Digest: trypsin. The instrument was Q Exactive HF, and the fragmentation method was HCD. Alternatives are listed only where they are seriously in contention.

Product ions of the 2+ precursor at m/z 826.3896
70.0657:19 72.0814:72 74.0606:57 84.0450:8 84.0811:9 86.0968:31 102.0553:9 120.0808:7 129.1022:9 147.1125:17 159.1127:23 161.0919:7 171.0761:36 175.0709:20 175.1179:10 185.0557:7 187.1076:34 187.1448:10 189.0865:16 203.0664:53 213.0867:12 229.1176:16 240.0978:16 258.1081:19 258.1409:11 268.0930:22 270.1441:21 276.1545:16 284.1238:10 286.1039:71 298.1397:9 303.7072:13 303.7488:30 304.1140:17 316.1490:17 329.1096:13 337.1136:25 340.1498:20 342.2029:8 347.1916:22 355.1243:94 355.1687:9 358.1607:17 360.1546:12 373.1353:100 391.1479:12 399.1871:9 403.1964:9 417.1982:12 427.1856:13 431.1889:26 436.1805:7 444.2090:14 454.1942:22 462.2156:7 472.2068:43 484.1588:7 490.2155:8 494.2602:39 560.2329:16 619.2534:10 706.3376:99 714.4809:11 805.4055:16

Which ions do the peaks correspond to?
{"y_1 +K": 147.11, "y_2 +E": 276.15, "y_3 +A": 347.19, "y_4 +F": 494.26, "y_6 +PD": 706.34, "y_7 +V": 805.41, "b_2 +DS": 203.07, "b_3 +T": 304.11, "b_4 +S": 391.15, "b_5 +V": 490.22, "b_6 +E": 619.25, "y_1-H2O": 129.10, "y_2-H2O": 258.14, "b_2-H2O": 185.06, "b_3-H2O": 286.10, "b_4-H2O": 373.14, "b_5-H2O": 472.21, "a_2": 175.07, "a_5": 462.22, "internal SV-CO": 159.11, "internal ST-CO": 161.09, "internal ST-H2O": 171.08, "internal SV": 187.11, "internal ST": 189.09, "internal PD": 213.09, "internal VE": 229.12, "internal SVE-H2O": 298.14, "internal SVE": 316.15, "internal ELD-H2O": 340.15, "internal VEL": 342.20, "internal ELD": 358.16, "internal PDF": 360.15, "internal TSVE": 417.20, "internal PDFA": 431.19, "internal PDFAE": 560.23, "imm. P": 70.07, "imm. V": 72.08, "imm. T": 74.06, "imm. E-H2O": 84.05, "imm. K-NH3": 84.08, "imm. L/I": 86.10, "imm. E": 102.06, "imm. F": 120.08}

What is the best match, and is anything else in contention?
1) DSTSVELDVPDFAEK: confident

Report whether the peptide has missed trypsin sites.
None were missed.